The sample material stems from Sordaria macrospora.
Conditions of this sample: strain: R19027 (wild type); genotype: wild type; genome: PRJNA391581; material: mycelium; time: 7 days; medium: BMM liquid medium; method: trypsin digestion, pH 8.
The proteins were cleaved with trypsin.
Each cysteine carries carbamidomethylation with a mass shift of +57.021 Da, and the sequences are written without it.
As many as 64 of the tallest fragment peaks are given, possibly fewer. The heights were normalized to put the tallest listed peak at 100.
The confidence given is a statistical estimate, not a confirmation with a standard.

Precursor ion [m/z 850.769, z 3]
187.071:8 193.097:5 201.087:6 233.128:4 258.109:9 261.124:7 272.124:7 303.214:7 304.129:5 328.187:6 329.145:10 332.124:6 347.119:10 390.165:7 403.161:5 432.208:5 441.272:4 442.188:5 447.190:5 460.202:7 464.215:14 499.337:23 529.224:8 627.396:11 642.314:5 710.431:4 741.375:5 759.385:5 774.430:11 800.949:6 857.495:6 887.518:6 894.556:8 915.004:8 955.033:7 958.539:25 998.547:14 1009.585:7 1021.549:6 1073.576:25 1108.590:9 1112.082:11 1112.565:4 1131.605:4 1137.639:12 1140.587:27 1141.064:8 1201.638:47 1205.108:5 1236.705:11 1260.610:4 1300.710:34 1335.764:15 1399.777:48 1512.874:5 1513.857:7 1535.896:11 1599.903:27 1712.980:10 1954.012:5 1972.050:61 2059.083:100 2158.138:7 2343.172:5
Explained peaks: 303.214 -> y2; 499.337 -> y4; 627.396 -> y5; 774.430 -> y6; 887.518 -> y7; 958.539 -> y8; 1073.576 -> y9; 1201.638 -> y10; 1300.710 -> y11; 1399.777 -> y12; 1512.874 -> y13; 1599.903 -> y14; 1712.980 -> y15; 1972.050 -> y18; 2059.083 -> y19; 272.124 -> b3; 329.145 -> b4; 710.431 -> y6-CH4SO; 894.556 -> y8-CH4SO; 1009.585 -> y9-CH4SO; 1137.639 -> y10-CH4SO; 1236.705 -> y11-CH4SO; 1535.896 -> y14-CH4SO; 1954.012 -> y18-H2O; 1021.549 -> y19-NH3^2; 187.071 -> EG internal; 201.087 -> AE internal; 258.109 -> AEG internal; 347.119 -> SGSD internal; 447.190 -> DALM(ox) internal
Best candidate: AAEGYSGSDISIVVQDALM(ox)QPVRK
Confidence in the match: 99%
Not ruled out: -
Modifications: oxidation on M19 | Chemical formula: C109H180N30O38S | Monoisotopic mass: 2549.2796 Da | Share of listed intensity explained: 69% | Backbone bonds with an ion: 17 of 23 | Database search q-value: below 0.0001 | Source protein: vesicle-fusing ATPase (SMACR_07470, A0A8S8ZIG2) | Location: 336-359 | Protein's organism: Sordaria macrospora | Measured neutral mass: 2549.285 Da